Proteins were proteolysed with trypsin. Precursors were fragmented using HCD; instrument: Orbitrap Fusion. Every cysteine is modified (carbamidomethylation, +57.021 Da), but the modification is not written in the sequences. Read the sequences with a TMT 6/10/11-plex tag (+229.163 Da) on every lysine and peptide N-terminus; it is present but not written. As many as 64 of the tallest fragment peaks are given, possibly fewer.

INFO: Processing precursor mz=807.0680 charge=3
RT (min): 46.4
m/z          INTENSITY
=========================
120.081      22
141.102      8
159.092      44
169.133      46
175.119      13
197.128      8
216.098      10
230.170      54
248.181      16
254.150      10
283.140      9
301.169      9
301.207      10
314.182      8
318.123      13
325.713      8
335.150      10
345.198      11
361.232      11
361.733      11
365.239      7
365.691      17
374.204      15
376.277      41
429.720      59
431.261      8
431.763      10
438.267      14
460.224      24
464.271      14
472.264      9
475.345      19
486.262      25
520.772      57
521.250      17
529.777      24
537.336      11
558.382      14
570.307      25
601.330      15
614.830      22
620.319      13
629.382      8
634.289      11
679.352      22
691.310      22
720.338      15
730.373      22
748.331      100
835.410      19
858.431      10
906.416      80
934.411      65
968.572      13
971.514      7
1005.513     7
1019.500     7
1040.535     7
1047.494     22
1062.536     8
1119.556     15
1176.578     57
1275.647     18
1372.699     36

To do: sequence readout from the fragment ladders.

With m/z 807.0680 and charge 3+, the precursor has a neutral mass of 2418.182 Da.

y ladder (C-terminus first), start = water + proton (19.018):
y1 175.119: +156.101 = R
y2 335.150: +160.031 = C(+57.02)
y4 521.250: +186.100 = a gap that could be S + V
y5 620.319: +99.069 = V
y7 835.410: +215.091 = a gap that could be N + T, or Q + S
y9 1005.513: +170.103 = a gap that could be A + V, or G + L/I
y10 1062.536: +57.023 = G
y11 1119.556: +57.020 = G
y12 1176.578: +57.022 = G
y13 1275.647: +99.069 = V
y14 1372.699: +97.052 = P
The last y ion falls 1046.49 short of MH+, which corresponds to residues left unassigned

We read the b series from the N-terminus, starting from a proton (1.007):
b1 345.198: +344.191 = D with the terminal +229.16
b2 460.224: +115.026 = D
b4 634.289: +174.065 = maybe S + S
b5 691.310: +57.021 = G
b6 748.331: +57.021 = G
b7 934.411: +186.080 = W
b8 1047.494: +113.083 = L/I

That gives DD<174.065>GGWLPVGGG<170.103><215.091>V<186.100>CR; these steps do not settle the rest. L = Leu or Ile.

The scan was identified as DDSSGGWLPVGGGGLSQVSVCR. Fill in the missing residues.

The gap of 174.065 is SS, calculated 174.064.
The gap of 170.103 is GL, calculated 170.106.
The gap of 215.091 is SQ, calculated 215.091.
The gap of 186.100 is SV, calculated 186.100.
Calculated mass 2418.180 Da; observed 2418.182 Da.

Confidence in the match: 99%
What each peak is: 175.119 y1; 335.150 y2; 521.250 y4; 620.319 y5; 835.410 y7; 1005.513 y9; 1062.536 y10; 1119.556 y11; 1176.578 y12; 1275.647 y13; 1372.699 y14; 345.198 b1; 460.224 b2; 634.289 b4; 691.310 b5; 748.331 b6; 934.411 b7; 1047.494 b8; 318.123 y2-NH3; 730.373 y6-H2O; 365.691 y6-H2O^2; 720.338 a6; 906.416 a7; 1019.500 a8; 169.133 int PV-CO; 197.128 int PV; 216.098 int SQ; 254.150 int PVG; 159.092 imm(W); 230.170 tag ion